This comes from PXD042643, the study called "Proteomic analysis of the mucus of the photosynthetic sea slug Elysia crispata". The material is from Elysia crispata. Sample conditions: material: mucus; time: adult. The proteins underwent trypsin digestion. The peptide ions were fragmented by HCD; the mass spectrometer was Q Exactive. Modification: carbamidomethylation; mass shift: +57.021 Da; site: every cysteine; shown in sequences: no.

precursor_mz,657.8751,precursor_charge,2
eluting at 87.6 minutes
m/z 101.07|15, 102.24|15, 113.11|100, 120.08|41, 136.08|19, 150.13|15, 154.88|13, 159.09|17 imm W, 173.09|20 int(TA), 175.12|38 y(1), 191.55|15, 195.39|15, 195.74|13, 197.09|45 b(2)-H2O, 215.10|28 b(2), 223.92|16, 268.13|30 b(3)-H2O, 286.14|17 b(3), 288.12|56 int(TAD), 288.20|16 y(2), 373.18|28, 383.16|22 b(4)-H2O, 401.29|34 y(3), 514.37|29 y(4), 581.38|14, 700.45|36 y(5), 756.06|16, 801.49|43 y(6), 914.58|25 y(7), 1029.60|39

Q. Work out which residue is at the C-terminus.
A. Arginine (R).

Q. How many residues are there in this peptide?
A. Residue count: 11.

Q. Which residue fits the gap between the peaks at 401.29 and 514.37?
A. The separation is 113.08, consistent with leucine or isoleucine (L/I) at residue mass 113.08.

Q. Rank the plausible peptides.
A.
1. [+42.0106]-ATADLTWLIIR (firm, 99%)

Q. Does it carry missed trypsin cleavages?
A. Missed cleavages: none.